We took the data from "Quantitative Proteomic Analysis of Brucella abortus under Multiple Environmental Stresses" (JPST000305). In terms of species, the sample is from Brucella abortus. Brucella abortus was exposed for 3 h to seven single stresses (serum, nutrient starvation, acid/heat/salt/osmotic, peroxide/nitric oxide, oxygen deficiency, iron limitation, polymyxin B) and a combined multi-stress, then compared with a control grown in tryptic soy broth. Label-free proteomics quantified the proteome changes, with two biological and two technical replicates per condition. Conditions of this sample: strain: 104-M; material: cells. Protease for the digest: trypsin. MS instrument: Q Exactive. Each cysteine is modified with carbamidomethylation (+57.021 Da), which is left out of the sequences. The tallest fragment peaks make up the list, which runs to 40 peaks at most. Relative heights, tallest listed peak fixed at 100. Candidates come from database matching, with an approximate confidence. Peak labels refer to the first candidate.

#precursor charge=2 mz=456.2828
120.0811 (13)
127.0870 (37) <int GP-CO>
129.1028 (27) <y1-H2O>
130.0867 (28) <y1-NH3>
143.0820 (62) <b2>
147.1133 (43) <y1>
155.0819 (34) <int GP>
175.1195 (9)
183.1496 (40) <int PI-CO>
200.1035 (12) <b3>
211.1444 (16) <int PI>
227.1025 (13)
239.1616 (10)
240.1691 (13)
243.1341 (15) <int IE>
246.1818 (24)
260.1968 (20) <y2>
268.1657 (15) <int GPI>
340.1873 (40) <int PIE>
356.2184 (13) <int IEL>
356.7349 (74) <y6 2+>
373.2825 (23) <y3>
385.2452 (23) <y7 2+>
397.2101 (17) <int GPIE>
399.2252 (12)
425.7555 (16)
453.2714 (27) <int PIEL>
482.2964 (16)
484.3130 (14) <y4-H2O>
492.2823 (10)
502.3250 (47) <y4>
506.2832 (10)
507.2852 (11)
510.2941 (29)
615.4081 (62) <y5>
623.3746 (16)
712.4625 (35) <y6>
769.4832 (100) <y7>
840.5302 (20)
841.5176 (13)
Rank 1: AAGPIELIK (confident, 99%)
Molecular formula: C42H74N10O12
Mass error: +2.5 ppm
Intensity explained: 78%
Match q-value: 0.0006
Source protein: Aminotransferase (aspC, Q57C18)
Measured neutral mass: 910.551 Da
Cleavage: one end was not made by the enzyme
Stretches of unproven order: none